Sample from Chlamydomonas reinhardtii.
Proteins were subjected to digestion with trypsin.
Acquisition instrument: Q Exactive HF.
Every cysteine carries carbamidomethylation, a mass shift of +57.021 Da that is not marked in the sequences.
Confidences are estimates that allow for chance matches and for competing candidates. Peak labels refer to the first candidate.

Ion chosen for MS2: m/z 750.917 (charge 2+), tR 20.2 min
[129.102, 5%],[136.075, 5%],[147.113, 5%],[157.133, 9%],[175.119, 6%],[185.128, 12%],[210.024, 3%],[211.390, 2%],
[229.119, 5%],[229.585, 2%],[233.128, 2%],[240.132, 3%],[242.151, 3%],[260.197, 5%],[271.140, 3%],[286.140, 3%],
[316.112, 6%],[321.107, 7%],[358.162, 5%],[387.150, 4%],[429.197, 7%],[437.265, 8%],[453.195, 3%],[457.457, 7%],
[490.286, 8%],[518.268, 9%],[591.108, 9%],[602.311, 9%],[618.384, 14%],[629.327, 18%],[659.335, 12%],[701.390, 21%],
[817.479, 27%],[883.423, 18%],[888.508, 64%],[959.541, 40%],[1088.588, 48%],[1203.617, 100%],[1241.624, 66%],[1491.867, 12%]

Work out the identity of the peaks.
y1: 147.113
y2: 260.197
y4: 490.286
y5: 618.384
y7: 817.479
y8: 888.508
y9: 959.541
y10: 1088.588
y11: 1203.617
y11(2+): 602.311
b2: 185.128
b12: 1241.624
y1-18: 129.102
a2: 157.133
internal LD: 229.119
internal AAQ: 271.140
internal DEA: 316.112
internal LDE: 358.162
internal DEAA: 387.150
internal LDEA: 429.197

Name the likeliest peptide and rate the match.
ALLDEAAAQKTELK [very strong, 99%]

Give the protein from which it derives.
Peptidase M24 domain-containing protein (CHLRE_13g604650v5, A8JAW4), residues 278 to 291.

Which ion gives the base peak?
The ion at m/z 1203.617 is y11, corresponding to the last 11 residues (DEAAAQKTELK), charge 1+.

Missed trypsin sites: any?
After K10; 1 in total.

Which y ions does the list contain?
y1, y2, y4, y5, y7, y8, y9, y10 and y11.